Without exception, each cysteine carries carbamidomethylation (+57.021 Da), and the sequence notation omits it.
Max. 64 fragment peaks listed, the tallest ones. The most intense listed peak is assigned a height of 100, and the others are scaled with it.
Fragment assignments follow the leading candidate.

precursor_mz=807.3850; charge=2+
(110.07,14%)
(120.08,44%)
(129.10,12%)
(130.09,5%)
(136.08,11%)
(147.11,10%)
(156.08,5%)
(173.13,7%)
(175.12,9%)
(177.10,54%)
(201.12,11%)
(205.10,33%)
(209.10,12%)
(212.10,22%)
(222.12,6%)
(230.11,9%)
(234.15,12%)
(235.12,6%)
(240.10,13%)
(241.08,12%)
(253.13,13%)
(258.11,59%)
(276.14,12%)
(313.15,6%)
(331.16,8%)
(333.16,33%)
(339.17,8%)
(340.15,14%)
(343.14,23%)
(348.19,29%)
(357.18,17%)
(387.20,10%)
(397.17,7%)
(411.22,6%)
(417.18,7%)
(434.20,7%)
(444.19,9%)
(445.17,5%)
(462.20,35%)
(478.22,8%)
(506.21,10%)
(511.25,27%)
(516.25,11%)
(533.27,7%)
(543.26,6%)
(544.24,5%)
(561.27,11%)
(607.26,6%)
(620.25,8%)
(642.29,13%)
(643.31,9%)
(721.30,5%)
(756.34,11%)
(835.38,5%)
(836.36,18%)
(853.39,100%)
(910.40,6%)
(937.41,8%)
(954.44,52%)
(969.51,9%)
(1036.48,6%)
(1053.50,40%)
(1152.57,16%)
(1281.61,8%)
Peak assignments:
ion	m/z
y1	147.11
y2	234.15
y3	348.19
y4	511.25
y5	642.29
y6	756.34
y7	853.39
y8	954.44
y9	1053.50
y10	1152.57
y11	1281.61
b2	205.10
b3	333.16
b4	462.20
b5	561.27
y1-18	129.10
y1-17	130.09
y3-17	331.16
y7-18	835.38
y7-17	836.36
y8-17	937.41
y9-17	1036.48
b4-18	444.19
b4-17	445.17
b5-18	543.26
b5-17	544.24
b6-17	643.31
a2	177.10
a4	434.20
a5	533.27
internal VT-28	173.13
internal VT	201.12
internal PN	212.10
internal QE-28	230.11
internal QE-18	240.10
internal QE	258.11
internal FQ	276.14
internal TPN	313.15
internal QEV-18	339.17
internal PNM	343.14
internal QEV	357.18
internal PNMY	506.21
internal PNMYN	620.25
F immonium	120.08
Y immonium	136.08
ID: GFQEVVTPNMYNSK (prob. 0.99)
PTMs: none
Molecular formula: C71H108N18O23S
Monoisotopic mass: 1612.7555 Da
Precursor error: -0.1 ppm
Explained intensity: 84%
Backbone bonds with an ion: 12 of 13
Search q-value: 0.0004

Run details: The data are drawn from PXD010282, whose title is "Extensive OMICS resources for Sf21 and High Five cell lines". The study's record names Spodoptera frugiperda and Trichoplusia ni. Sample conditions: strain: Sf21; material: cells; extract: tryptic peptides, high pH reversed-phase prefractionated; method: MaxQuant Andromeda peak list, HCD FTMS. Proteolytic enzyme: trypsin. Fragment m/z values are singly charged equivalents where a charge could be assigned, and as recorded otherwise.